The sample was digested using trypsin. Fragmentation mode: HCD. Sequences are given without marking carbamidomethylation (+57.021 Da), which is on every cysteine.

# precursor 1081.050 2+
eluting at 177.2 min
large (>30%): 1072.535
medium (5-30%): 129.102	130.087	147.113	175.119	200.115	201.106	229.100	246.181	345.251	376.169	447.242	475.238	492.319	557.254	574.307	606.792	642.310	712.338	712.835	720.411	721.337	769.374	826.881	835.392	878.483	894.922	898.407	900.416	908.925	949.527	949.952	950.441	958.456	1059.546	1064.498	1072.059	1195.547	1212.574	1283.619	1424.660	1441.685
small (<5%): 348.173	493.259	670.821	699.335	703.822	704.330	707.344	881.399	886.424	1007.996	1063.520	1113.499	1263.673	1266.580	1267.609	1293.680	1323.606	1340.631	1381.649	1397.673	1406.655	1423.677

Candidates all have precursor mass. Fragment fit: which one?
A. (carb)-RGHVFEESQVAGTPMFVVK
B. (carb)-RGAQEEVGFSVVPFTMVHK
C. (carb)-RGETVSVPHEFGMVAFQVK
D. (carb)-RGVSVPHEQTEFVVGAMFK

(carb)-RGHVFEESQVAGTPMFVVK, option A.

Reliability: 0.99
Peaks accounted for: 147.113 y1, 246.181 y2, 345.251 y3, 492.319 y4, 720.411 y6, 878.483 y8, 949.527 y9, 1263.673 y12, 200.115 b1, 493.259 b4, 769.374 b6, 898.407 b7, 1113.499 b9, 557.254 b9^2, 1212.574 b10, 606.792 b10^2, 1283.619 b11, 642.310 b11^2, 1340.631 b12, 670.821 b12^2, 1441.685 b13, 721.337 b13^2, 835.392 b15^2, 908.925 b16^2, 958.456 b17^2, 1007.996 b18^2, 129.102 y1-H2O, 130.087 y1-NH3, 881.399 b7-NH3, 1195.547 b10-NH3, 1266.580 b11-NH3, 1323.606 b12-NH3, 1423.677 b13-H2O, 1424.660 b13-NH3, 712.338 b13-H2O^2, 712.835 b13-NH3^2, 826.881 b15-NH3^2, 900.416 b16-NH3^2, 949.952 b17-NH3^2, 1072.535 prec-NH3^2, 201.106 internal PM-CO, 229.100 internal PM, 376.169 internal PMF, 475.238 internal PMFV, 574.307 internal PMFVV